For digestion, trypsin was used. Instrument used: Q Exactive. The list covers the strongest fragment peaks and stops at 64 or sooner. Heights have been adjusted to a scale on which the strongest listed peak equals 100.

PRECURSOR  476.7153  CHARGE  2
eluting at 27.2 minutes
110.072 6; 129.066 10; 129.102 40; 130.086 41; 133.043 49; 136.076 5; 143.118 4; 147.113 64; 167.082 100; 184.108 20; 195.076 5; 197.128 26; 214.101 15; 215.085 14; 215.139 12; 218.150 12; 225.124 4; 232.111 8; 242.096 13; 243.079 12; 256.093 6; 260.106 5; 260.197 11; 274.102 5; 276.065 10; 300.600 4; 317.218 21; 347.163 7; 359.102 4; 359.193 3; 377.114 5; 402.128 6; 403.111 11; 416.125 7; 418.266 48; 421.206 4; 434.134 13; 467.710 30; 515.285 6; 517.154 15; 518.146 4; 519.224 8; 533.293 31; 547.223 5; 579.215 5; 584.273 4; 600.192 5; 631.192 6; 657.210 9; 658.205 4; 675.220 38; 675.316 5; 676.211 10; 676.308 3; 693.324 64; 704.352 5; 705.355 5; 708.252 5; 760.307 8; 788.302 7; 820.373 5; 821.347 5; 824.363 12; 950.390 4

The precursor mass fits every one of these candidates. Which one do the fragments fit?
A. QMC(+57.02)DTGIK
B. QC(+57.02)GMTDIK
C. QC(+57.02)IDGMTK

A

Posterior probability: 99%
Marked peaks:
  129.10 y1-H2O
  130.09 y1-NH3
  133.04 Imm-C(cam)
  147.11 y1
  232.11 a2
  242.10 b2-H2O
  243.08 b2-NH3
  256.09 DTG-H2O internal
  260.11 b2
  260.20 y2
  274.10 DTG internal
  276.07 C(+57.02)D internal
  317.22 y3
  347.16 y6 2+
  359.10 C(+57.02)DT-H2O internal
  377.11 C(+57.02)DT internal
  402.13 b3-H2O
  403.11 b3-NH3
  418.27 y4
  434.13 C(+57.02)DTG internal
  467.71 p-H2O 2+
  515.29 y5-H2O
  517.15 b4-H2O
  533.29 y5
  675.22 b6-H2O
  675.32 y6-H2O
  676.21 b6-NH3
  693.32 y6
  788.30 b7-H2O
  824.36 y7